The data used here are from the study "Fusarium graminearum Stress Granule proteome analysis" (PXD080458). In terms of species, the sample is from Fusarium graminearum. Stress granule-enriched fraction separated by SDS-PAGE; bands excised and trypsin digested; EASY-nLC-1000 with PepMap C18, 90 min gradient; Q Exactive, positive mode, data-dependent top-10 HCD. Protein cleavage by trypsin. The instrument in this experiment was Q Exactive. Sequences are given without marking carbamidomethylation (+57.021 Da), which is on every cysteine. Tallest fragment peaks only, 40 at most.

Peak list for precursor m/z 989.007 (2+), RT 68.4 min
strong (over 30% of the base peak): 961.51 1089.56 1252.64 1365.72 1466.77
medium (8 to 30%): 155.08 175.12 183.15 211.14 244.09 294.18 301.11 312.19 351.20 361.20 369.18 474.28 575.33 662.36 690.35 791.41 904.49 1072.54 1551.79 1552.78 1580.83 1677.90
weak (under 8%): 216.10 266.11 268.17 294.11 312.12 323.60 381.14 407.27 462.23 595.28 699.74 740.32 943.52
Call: NEGPLTLYQGLESTLWR
Probability correct: 0.99
Modified residues: none
Chemical formula: C89H137N23O28
Monoisotopic mass: 1976.0003 Da
Intensity explained: 80%
Source protein: Uncharacterized protein (FUG_LOCUS648, A0A2H3G8R5)
Species: Gibberella zeae
Residues the ladder does not order: N1-E2, P4-L5
Peak labels:
155.08	internal GP
175.12	y1+
183.15	internal PL-CO
211.14	internal PL
216.10	a2+
244.09	b2+
268.17	internal GPL
294.18	internal PLT-H2O
301.11	b3+
312.19	internal PLT
361.20	y2+
381.14	b4-NH3+
462.23	internal LYQG
474.28	y3+
575.33	y4+
595.28	b6-NH3+
662.36	y5+
791.41	y6+
904.49	y7+
961.51	y8+
1072.54	y9-NH3+
1089.56	y9+
1252.64	y10+
1365.72	y11+
1466.77	y12+